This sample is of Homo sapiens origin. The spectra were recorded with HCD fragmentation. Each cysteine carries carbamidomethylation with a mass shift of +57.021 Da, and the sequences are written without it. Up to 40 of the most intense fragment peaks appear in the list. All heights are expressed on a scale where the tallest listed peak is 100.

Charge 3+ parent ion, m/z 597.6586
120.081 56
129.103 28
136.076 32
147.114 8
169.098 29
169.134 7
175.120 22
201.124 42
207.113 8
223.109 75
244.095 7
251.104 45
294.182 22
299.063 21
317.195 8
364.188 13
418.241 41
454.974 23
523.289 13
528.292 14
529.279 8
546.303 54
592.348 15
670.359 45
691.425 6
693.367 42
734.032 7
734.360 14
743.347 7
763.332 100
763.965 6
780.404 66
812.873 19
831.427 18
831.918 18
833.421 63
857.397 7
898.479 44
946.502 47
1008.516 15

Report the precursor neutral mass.
Taking the proton mass 1.00728 off the m/z and then multiplying by 3 gives 1789.954 Da.

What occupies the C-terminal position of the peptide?
Arginine (R)

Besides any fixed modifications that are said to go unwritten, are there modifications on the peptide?
No modification to report.

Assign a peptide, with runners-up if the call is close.
KVWQLQDLSFQTAAR
Confidence: 99%

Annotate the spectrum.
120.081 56 immonium F
129.103 28 unassigned
136.076 32 unassigned
147.114 8 unassigned
169.098 29 unassigned
169.134 7 unassigned
175.120 22 y1
201.124 42 unassigned
207.113 8 unassigned
223.109 75 unassigned
244.095 7 unassigned
251.104 45 unassigned
294.182 22 unassigned
299.063 21 unassigned
317.195 8 y3
364.188 13 unassigned
418.241 41 y4
454.974 23 unassigned
523.289 13 unassigned
528.292 14 y5-H2O
529.279 8 y5-NH3
546.303 54 y5
592.348 15 unassigned
670.359 45 unassigned
691.425 6 unassigned
693.367 42 y6
734.032 7 unassigned
734.360 14 unassigned
743.347 7 unassigned
763.332 100 unassigned
763.965 6 unassigned
780.404 66 y7
812.873 19 unassigned
831.427 18 unassigned
831.918 18 unassigned
833.421 63 unassigned
857.397 7 unassigned
898.479 44 b7
946.502 47 unassigned
1008.516 15 y9

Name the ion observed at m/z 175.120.
Identity of m/z 175.120: y1 - the last residue (R), charge 1+.

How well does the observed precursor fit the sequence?
m/z (calc) = 597.6564; error = +3.6 ppm.

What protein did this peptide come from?
UDP-glucose:glycoprotein glucosyltransferase 1 (UGGT1, Q9NYU2), residues 319 to 333.

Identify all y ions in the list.
y1, y3, y4, y5, y6, y7 and y9.